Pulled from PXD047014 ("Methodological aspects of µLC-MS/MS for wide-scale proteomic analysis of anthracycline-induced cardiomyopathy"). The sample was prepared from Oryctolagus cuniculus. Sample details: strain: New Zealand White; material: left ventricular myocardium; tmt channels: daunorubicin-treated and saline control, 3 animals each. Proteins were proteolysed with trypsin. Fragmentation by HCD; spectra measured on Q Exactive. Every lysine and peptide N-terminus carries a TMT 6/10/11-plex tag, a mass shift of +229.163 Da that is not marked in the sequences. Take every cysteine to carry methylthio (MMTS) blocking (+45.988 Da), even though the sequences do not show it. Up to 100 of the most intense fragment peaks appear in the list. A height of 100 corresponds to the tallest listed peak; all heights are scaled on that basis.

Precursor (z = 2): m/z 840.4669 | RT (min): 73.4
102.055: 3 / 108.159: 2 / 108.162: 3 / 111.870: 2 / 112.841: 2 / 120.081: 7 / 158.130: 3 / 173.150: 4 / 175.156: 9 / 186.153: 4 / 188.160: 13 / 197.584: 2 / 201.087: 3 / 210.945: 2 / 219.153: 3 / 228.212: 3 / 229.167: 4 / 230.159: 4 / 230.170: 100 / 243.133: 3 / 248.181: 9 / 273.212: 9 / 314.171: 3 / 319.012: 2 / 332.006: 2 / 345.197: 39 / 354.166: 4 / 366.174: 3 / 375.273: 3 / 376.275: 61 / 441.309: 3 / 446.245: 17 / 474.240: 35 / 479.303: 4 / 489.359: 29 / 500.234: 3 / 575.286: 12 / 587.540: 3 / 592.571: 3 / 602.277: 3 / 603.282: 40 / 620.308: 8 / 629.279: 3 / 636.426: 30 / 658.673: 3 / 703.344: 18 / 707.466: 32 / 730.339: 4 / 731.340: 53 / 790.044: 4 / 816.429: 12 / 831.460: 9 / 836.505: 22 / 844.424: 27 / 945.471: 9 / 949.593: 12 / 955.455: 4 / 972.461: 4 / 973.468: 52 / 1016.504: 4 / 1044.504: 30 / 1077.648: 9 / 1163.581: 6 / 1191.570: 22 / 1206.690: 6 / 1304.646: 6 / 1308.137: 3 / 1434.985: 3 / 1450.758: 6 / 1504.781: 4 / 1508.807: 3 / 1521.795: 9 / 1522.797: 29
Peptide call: DEEQLEAFLK [confident]
Mods: only the fixed ones | Error: +0.5 ppm | From protein: Thioredoxin, mitochondrial (TXN2, A0A5F9CSB9) | Protein's organism: Oryctolagus cuniculus | Stretches of unproven order: none
Peak annotations:
- 230.170: whole tag
- 376.275: y1
- 731.340: b4
- 973.468: b6
- 603.282: b3
- 345.197: b1
- 474.240: b2
- 707.466: y4
- 1044.504: b7
- 636.426: y3
- 489.359: y2
- 844.424: b5
- 836.505: y5
- 1191.570: b8
- 703.344: a4
- 446.245: a2
- 816.429: a5
- 575.286: a3
- 949.593: y6
- 831.460: precursor-18(2+)
- 1077.648: y7
- 945.471: a6
- 120.081: imm F
- 1163.581: a8
- 1206.690: y8
- 1304.646: b9
- 955.455: b6-18
- 1016.504: a7
- 243.133: LE internal
- 500.234: EEQL internal
- 102.055: imm E
- 201.087: EA internal
- 314.171: LEA internal